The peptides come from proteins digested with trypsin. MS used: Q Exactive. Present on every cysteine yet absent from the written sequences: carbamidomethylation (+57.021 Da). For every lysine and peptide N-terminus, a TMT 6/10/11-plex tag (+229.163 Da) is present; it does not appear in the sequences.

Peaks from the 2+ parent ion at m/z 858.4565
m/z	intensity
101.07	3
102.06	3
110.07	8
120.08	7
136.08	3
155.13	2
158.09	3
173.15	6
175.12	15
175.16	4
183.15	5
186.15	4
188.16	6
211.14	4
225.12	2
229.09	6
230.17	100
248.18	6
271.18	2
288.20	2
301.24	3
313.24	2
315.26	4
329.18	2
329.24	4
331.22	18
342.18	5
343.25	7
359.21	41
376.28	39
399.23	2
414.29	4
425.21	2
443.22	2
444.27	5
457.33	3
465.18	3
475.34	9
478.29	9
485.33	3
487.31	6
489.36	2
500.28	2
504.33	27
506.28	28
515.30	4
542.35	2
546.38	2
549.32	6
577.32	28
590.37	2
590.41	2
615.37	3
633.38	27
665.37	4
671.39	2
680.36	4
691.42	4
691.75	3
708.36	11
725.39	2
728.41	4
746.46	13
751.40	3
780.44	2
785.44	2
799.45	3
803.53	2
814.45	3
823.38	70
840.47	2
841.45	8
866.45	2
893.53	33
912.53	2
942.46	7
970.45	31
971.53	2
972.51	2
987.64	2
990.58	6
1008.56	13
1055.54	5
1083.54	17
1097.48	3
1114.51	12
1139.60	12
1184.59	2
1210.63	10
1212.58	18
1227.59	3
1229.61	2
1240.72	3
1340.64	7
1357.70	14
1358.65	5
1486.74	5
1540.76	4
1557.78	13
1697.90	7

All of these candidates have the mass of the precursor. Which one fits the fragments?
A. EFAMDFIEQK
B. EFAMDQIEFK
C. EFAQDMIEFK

A, EFAMDFIEQK.

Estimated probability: 99%
Fragment annotation: imm. Q (101.07); imm. E (102.06); imm. F (120.08); intact tag (230.17); a1 (331.22); b1 (359.21); y1 (376.28); internal-FAMD (465.18); a2 (478.29); y2-NH3 (487.31); y2 (504.33); b2 (506.28); a3 (549.32); b3 (577.32); y3-H2O (615.37); y3 (633.38); a4 (680.36); b4 (708.36); y4 (746.46); b5 (823.38); y5 (893.53); a6 (942.46); b6 (970.45); y6 (1008.56); a7 (1055.54); b7 (1083.54); y7 (1139.60); a8 (1184.59); y8 (1210.63); b8 (1212.58); b9 (1340.64); y9 (1357.70)